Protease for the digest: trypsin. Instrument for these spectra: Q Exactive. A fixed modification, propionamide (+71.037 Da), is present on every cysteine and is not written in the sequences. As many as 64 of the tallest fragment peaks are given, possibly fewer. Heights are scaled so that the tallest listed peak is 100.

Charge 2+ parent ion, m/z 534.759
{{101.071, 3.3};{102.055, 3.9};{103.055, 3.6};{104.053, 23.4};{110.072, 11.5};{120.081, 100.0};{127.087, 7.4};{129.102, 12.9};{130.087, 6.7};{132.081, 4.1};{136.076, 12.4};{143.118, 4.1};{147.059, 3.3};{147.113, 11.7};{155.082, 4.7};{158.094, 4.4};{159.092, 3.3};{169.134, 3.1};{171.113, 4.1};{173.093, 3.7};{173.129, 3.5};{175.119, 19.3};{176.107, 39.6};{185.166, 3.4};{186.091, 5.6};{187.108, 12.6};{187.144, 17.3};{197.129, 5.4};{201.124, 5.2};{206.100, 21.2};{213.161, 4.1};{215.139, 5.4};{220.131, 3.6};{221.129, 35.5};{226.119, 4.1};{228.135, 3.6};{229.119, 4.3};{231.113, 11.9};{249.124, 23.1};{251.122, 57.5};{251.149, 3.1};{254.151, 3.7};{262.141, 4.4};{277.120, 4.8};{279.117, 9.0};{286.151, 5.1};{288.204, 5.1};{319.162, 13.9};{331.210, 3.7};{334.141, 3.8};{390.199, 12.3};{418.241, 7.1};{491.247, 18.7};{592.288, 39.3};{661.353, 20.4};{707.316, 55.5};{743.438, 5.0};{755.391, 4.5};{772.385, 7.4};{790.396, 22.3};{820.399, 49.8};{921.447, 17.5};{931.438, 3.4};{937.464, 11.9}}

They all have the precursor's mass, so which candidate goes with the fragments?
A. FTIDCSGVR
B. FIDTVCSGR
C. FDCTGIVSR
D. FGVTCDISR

Choice A (FTIDCSGVR). Count of matched b and y ions: 8 for A, 3 for B, 2 for C and 2 for D.

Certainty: very likely
Peak annotations: {"175.12": "y1", "331.21": "y3", "418.24": "y4", "592.29": "y5", "707.32": "y6", "820.40": "y7", "921.45": "y8", "249.12": "b2", "158.09": "y1-NH3", "231.11": "b2-H2O", "221.13": "a2", "187.14": "internal TI-CO", "197.13": "internal TI-H2O", "201.12": "internal ID-CO", "215.14": "internal TI", "229.12": "internal ID", "120.08": "imm F"}